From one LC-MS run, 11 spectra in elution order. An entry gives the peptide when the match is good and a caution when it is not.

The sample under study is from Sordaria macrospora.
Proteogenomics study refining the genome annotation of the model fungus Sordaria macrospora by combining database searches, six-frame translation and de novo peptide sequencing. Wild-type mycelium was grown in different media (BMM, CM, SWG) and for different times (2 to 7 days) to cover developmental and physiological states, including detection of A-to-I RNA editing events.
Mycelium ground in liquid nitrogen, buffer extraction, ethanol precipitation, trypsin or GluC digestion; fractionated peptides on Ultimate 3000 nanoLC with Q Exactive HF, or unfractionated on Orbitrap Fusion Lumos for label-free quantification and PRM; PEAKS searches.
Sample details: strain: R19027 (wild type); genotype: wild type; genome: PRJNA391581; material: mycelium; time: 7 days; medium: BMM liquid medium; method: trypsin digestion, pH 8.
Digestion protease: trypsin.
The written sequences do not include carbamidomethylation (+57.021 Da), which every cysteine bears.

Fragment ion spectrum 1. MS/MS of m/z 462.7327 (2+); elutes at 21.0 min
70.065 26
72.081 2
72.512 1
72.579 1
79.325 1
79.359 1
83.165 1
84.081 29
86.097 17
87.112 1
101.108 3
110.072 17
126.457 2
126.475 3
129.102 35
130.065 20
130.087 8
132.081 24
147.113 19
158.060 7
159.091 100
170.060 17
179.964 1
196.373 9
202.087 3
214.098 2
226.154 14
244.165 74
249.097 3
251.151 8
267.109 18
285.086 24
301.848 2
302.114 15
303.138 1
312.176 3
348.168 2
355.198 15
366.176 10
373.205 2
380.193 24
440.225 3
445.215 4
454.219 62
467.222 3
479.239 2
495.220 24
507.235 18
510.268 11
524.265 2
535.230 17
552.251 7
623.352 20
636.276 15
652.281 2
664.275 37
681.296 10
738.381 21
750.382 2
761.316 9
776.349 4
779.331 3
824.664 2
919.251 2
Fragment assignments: 147.113 y1 +K, 244.165 y2 +P, 373.205 y3 +E, 510.268 y4 +H, 623.352 y5 +L, 312.176 y5^2, 738.381 y6 +D, 302.114 b2 +WD, 552.251 b4 +LH, 681.296 b5 +E, 129.102 y1-18, 130.087 y1-17, 226.154 y2-18, 355.198 y3-18, 524.265 a4, 454.219 precursor-17^2, 249.097 int HE-18, 251.151 int LH, 267.109 int HE, 366.176 int DLH, 380.193 int LHE, 495.220 int DLHE, 70.065 imm(P), 84.081 imm(K-17), 86.097 imm(L/I), 101.108 imm(K), 110.072 imm(H), 159.091 imm(W)
Suggested sequence: WDLHEPK
Conf.: 0.99
Lower-ranked matches: none close
Error: +0.8 ppm; Share of listed intensity explained: 71%; Protein match: Glutaminase A (SMACR_02525, A0A8S8ZQD4); Order taken from the database: none

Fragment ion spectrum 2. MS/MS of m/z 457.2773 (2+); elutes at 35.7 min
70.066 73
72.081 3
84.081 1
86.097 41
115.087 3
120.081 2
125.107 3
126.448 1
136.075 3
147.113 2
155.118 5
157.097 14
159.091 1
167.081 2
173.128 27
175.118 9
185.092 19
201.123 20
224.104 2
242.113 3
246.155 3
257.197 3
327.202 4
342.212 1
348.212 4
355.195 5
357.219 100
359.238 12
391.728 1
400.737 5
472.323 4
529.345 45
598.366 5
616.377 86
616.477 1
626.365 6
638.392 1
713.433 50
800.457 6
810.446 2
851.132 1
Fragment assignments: 175.118 y1 +R, 246.155 y2 +A, 359.238 y3 +I, 472.323 y4 +L, 529.345 y5 +G, 616.377 y6 +S, 713.433 y7 +P, 357.219 y7^2, 800.457 y8 +S, 400.737 y8^2, 201.123 b2 +LS, 342.212 y3-17, 598.366 y6-18, 348.212 y7-18^2, 391.728 y8-18^2, 173.128 a2, 157.097 int SP-28, 167.081 int SP-18, 185.092 int SP, 224.104 int PSG-18, 242.113 int PSG, 355.195 int PSGL, 70.066 imm(P), 86.097 imm(L/I)
Suggested sequence: LSPSGLIAR
Conf.: 0.99
Lower-ranked matches: none close
Error: +0.9 ppm; Share of listed intensity explained: 93%; Protein match: Probable vacuolar protein sorting-associated protein 16 homolog (SMACR_00085, A0A8S8ZK09); Order taken from the database: none

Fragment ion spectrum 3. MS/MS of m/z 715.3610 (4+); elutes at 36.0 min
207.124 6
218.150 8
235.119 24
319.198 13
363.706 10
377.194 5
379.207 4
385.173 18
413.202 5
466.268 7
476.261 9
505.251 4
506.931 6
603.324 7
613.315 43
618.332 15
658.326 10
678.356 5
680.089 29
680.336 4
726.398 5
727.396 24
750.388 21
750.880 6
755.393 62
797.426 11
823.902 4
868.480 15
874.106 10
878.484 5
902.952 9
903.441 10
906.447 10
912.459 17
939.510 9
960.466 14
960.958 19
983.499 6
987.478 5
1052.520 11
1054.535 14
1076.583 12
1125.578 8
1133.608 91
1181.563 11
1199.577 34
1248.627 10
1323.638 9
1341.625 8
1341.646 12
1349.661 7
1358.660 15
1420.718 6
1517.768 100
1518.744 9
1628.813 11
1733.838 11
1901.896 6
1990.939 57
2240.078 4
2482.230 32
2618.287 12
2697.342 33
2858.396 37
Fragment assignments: 218.150 y2 +AK, 319.198 y3 +T, 466.268 y4 +F, 603.324 y5 +H, 750.388 y6 +F, 878.484 y7 +K, 1076.583 y9 +PT, 1133.608 y10 +G, 1248.627 y11 +D, 1349.661 y12 +T, 1420.718 y13 +A, 1517.768 y14 +P, 823.902 y15^2 +E, 1733.838 y16 +S, 902.952 y17^2 +A, 960.466 y18^2 +D, 1990.939 y19 +A, 1052.520 y20^2 +L, 2482.230 y24, 1358.660 y26^2 +PH, 377.194 b4, 505.251 b6 +GA, 618.332 b7 +I, 755.393 b8 +H, 868.480 b9 +L, 939.510 b10 +A, 1054.535 b11 +D, 1125.578 b12 +A, 1341.646 b14 +SE, 750.880 y14-17^2, 1628.813 y15-18, 1901.896 y18-18, 987.478 y19-17^2, 1323.638 b14-18, 727.396 a8, 207.124 int PH-28, 235.119 int PH, 379.207 int HGAI, 385.173 int ASEP, 476.261 int PHGAI, 613.315 int PHGAIH
Suggested sequence: AAPHGAIHLADASEPATDGPTKFHFTAK
Conf.: 0.99
Lower-ranked matches: none close
Error: +0.1 ppm; Share of listed intensity explained: 71%; Protein match: PH domain-containing protein (SMACR_00211, A0A8S9A1B3); Order taken from the database: P3-H4, G5-A6, P20-T21, A27-K28

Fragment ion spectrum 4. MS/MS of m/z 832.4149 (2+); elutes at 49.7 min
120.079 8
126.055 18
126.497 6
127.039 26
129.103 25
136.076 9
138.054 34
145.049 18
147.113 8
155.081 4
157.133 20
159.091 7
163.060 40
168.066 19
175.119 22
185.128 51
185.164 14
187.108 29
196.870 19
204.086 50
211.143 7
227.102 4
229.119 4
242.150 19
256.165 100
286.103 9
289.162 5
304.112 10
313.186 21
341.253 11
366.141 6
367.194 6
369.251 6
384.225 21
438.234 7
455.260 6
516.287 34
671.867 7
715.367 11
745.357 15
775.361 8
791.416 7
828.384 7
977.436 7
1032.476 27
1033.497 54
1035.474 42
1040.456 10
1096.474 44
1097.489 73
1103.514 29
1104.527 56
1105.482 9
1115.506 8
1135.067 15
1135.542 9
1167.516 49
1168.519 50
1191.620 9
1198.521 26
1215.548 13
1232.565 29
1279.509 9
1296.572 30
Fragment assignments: 175.119 y1 +R, 289.162 y2 +N, 516.287 y4 +LN, 745.357 y6 +ND, 1096.474 y9 +GFM[Oxidation], 1167.516 y10 +A, 185.128 b2 +IA, 256.165 b3 +A, 369.251 b4 +L, 1103.514 y10-64, 157.133 a2, 341.253 a4, 313.186 int ALQ, 384.225 int AALQ, 120.079 imm(F), 1168.519 y10 13C
Suggested sequence: IAALQAGFM[Oxidation]NDLNNR
Conf.: 0.99
Lower-ranked matches: none close
Error: +0.3 ppm; Share of listed intensity explained: 36%; Protein match: Altered inheritance of mitochondria protein 21 (SMACR_03393, A0A8S8ZTY2); Order taken from the database: I1-A2, G7-M9, N10-D11, L12-N13

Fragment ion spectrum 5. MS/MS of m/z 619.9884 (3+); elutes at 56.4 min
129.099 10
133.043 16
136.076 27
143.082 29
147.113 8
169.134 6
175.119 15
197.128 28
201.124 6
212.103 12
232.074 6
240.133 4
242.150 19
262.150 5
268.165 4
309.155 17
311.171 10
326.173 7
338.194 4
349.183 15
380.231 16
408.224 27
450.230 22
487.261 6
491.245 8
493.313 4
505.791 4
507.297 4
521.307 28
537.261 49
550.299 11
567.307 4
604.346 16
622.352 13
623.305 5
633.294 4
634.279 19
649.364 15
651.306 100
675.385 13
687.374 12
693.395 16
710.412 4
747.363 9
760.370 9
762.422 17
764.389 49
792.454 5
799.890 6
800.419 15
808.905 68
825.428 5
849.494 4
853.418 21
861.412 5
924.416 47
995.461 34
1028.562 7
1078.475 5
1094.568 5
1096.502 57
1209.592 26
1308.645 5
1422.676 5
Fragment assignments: 175.119 y1 +R, 262.150 y2 +S, 349.183 y3 +S, 450.230 y4 +T, 537.261 y5 +S, 651.306 y6 +N, 764.389 y7 +L, 924.416 y8 +C, 995.461 y9 +A, 1096.502 y10 +T, 1209.592 y11 +L, 1308.645 y12 +V, 760.370 y14^2 +PN, 808.905 y15^2 +P, 143.082 b2 +AA, 242.150 b3 +V, 550.299 b6 +PPN, 649.364 b7 +V, 1094.568 b11, 633.294 y6-18, 634.279 y6-17, 747.363 y7-17, 799.890 y15-18^2, 169.134 int VP-28, 197.128 int VP, 212.103 int PN, 232.074 int AC, 268.165 int AVP, 309.155 int PPN, 311.171 int PNV, 408.224 int VPPN, 521.307 int PPNVL, 622.352 int PPNVLT, 133.043 imm(C(cam))
Suggested sequence: AAVPPNVLTACLNSTSSR
Conf.: 0.99
Lower-ranked matches: none close
Error: +1.0 ppm; Share of listed intensity explained: 74%; Protein match: MON2 protein (SMACR_03354, A0A8S8ZKV0); Order taken from the database: P5-N6

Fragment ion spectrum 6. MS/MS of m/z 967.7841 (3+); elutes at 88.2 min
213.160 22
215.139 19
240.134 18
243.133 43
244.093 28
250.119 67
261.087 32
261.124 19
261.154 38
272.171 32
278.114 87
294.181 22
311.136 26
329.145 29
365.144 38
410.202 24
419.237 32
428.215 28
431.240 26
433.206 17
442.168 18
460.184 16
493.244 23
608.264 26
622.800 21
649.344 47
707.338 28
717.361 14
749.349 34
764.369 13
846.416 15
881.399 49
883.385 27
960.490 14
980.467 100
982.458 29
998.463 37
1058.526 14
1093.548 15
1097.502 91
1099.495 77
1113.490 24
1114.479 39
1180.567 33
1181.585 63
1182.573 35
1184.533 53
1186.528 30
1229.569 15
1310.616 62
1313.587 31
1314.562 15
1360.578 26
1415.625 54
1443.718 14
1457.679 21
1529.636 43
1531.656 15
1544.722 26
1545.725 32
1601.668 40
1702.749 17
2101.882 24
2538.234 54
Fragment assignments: 294.181 y2 +FK, 431.240 y3 +H, 649.344 y5 +FA, 764.369 y6 +D, 998.463 y8 +SF, 1113.490 y9 +D, 1184.533 y10 +A, 1313.587 y11 +E, 1529.636 y13 +DT, 243.133 y4-17^2, 980.467 y8-18, 329.145 b4-18, 428.215 b5-18
Suggested sequence: ASTSVLELLNGDTADTEADSFDFAHFK
Conf.: 0.90
Lower-ranked matches: none close
Error: -1.6 ppm; Share of listed intensity explained: 23%; Protein match: Histidine kinase group protein (SMACR_00215, A0A8S9A4P1); Order taken from the database: A1-A14, D15-T16, S20-F21, F23-A24, F26-K27

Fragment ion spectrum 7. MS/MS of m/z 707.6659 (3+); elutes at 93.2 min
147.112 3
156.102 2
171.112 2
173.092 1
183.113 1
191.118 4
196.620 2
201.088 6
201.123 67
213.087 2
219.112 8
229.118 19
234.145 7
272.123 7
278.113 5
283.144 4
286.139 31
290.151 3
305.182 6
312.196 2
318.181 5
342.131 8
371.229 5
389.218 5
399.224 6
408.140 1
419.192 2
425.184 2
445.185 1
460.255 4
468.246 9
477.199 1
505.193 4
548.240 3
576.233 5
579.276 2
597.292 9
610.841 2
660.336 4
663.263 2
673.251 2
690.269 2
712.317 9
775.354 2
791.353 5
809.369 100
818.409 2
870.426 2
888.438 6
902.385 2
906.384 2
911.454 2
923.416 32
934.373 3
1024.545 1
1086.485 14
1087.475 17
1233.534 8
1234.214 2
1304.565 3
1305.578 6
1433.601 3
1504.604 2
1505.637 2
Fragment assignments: 147.112 y1 +K, 234.145 y2 +S, 305.182 y3 +A, 468.246 y4 +Y, 597.292 y5 +E, 712.317 y6 +D, 809.369 y7 +P, 923.416 y8 +N, 1086.485 y9 +Y, 1233.534 y10 +F, 1304.565 y11 +A, 1433.601 y12 +E, 229.118 b2 +DI, 286.139 b3 +G, 399.224 b4 +L, 888.438 b9, 579.276 y5-18, 791.353 y7-18, 906.384 y8-17, 870.426 b9-18, 201.123 a2, 371.229 a4, 171.112 int IG, 173.092 int AE-28, 191.118 int FA-28, 201.088 int AE, 213.087 int PD, 219.112 int FA, 272.123 int AAE, 278.113 int YN, 290.151 int FAA, 318.181 int GLF, 342.131 int PDE, 389.218 int GLFA, 408.140 int DEY, 419.192 int FAAE, 425.184 int FYN, 505.193 int PDEY, 576.233 int PDEYA, 663.263 int PDEYAS
Suggested sequence: DIGLFAAEAFYNPDEYASK
Conf.: 0.99
Lower-ranked matches: none close
Error: +1.0 ppm; Share of listed intensity explained: 86%; Protein match: NmrA-like domain-containing protein (SMACR_05656, A0A8S8ZG92); Order taken from the database: D1-I2, F5-A7

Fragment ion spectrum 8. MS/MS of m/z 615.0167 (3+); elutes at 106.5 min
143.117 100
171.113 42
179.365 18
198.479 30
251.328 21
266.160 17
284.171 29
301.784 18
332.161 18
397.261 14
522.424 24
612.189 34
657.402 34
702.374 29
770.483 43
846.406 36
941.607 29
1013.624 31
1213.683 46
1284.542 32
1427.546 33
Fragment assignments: 284.171 y2 +HK, 397.261 y3 +L, 657.402 y5 +LF, 770.483 y6 +I, 171.113 b2 +AV, 266.160 y2-18, 143.117 a2
Suggested sequence: AVMLAQAM[Oxidation]AAVILFLHK
Conf.: 0.65
Lower-ranked matches: AVM[Oxidation]LAQAMAAVILFLHK [0.25]
Protein match: Uncharacterized protein (SMACR_08935, A0A8S8ZPW9)

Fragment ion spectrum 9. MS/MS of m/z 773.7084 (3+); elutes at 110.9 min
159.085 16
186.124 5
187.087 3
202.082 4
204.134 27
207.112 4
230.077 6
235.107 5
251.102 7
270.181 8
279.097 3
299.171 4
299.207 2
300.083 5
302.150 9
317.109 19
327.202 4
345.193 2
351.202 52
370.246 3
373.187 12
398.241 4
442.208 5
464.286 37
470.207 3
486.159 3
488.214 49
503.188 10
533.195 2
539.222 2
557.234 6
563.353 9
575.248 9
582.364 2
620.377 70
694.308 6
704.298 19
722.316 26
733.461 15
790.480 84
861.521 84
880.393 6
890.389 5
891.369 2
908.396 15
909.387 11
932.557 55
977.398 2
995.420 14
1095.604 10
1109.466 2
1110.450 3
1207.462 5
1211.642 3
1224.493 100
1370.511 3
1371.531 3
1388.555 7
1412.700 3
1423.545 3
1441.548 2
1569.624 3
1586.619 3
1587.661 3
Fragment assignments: 204.134 y2 +GK, 351.202 y3 +F, 464.286 y4 +L, 563.353 y5 +V, 620.377 y6 +G, 733.461 y7 +L, 790.480 y8 +G, 861.521 y9 +A, 932.557 y10 +A, 302.150 b3 +PGF, 373.187 b4 +A, 488.214 b5 +D, 575.248 b6 +S, 722.316 b7 +F, 908.396 b8 +W, 995.420 b9 +S, 1109.466 b10 +N, 1224.493 b11 +D, 186.124 y2-18, 470.207 b5-18, 557.234 b6-18, 704.298 b7-18, 890.389 b8-18, 1207.462 b11-17, 1569.624 b15-17, 345.193 a4, 880.393 a8, 202.082 int SN, 207.112 int SF-28, 230.077 int ND, 235.107 int SF, 251.102 int DY-28, 270.181 int LGV, 279.097 int DY, 299.171 int AGLG, 317.109 int SND, 327.202 int GLGV, 503.188 int WSND
Suggested sequence: PGFADSFWSNDYAAGLGVLFGK
Conf.: 0.99
Lower-ranked matches: none close
Error: +1.1 ppm; Share of listed intensity explained: 88%; Protein match: Rho-GTPase-activating protein 8 (SMACR_06590, A0A8S9A0T3); Order taken from the database: P1-F3, G21-K22

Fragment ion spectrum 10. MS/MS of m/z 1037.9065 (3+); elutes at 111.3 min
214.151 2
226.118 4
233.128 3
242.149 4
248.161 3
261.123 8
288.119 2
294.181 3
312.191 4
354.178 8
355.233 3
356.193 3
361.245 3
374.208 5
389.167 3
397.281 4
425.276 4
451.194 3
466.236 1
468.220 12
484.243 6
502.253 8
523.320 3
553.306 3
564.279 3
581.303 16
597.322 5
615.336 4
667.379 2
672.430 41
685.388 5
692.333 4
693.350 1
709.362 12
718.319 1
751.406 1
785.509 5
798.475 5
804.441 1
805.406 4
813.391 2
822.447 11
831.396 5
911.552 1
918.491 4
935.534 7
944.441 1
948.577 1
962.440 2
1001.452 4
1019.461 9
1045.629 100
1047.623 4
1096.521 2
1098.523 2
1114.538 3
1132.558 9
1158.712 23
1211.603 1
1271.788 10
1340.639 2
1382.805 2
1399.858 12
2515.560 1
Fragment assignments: 248.161 y2 +TK, 361.245 y3 +I, 672.430 y6 +PTI, 785.509 y7 +I, 948.577 y8 +Y, 1045.629 y9 +P, 523.320 y9^2, 1158.712 y10 +L, 1271.788 y11 +L, 1399.858 y12 +Q, 502.253 b5, 615.336 b6 +I, 962.440 b9 +TDM, 1019.461 b10 +G, 1132.558 b11 +L, 484.243 b5-18, 597.322 b6-18, 813.391 b8-18, 944.441 b9-18, 1001.452 b10-18, 1114.538 b11-18, 1211.603 b12-18, 1340.639 b13-17, 226.118 int PQ, 233.128 int PY-28, 242.149 int IQ, 261.123 int PY, 288.119 int SAE, 294.181 int IPT-18, 312.191 int IPT, 354.178 int PQQ, 355.233 int IQL, 356.193 int QNI, 374.208 int LPY, 389.167 int TSAE, 425.276 int IPTI, 468.220 int PQQN, 581.303 int PQQNI, 685.388 int PYIPTI, 709.362 int PQQNIQ
Suggested sequence: LTSAEITDMGLPQQNIQLLPYIPTIITK
Conf.: 0.99
Lower-ranked matches: none close
Error: +1.3 ppm; Share of listed intensity explained: 82%; Protein match: Carbohydrate kinase PfkB domain-containing protein (SMACR_00402, A0A8S8ZP86); Order taken from the database: L1-E5, T7-M9, P12-I16, P23-I25, T27-K28

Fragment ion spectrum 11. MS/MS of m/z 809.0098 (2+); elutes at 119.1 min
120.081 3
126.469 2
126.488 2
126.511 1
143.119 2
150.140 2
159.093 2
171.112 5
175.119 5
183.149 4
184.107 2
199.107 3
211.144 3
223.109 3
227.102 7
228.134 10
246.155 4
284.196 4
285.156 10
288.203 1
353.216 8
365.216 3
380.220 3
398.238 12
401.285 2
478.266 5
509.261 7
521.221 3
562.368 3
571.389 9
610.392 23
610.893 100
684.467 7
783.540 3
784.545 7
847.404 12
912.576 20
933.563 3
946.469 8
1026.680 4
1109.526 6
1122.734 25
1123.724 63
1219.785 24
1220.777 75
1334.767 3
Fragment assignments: 175.119 y1 +R, 288.203 y2 +L, 401.285 y3 +L, 571.389 y5 +AV, 684.467 y6 +L, 783.540 y7 +V, 912.576 y8 +E, 1122.734 y10 +PI, 1219.785 y11 +P, 610.392 y11^2, 171.112 b2 +LG, 284.196 b3 +L, 398.238 b4 +N, 478.266 b5-17, 143.119 a2, 285.156 int GLN
Suggested sequence: LGLNPPIEVLAVLLR
Conf.: 0.99
Lower-ranked matches: none close
Error: +1.6 ppm; Share of listed intensity explained: 31%; Protein match: DNA polymerase delta subunit 4 (SMACR_07259, A0A8S8ZLS6); Order taken from the database: L1-G2, P6-I7, A11-V12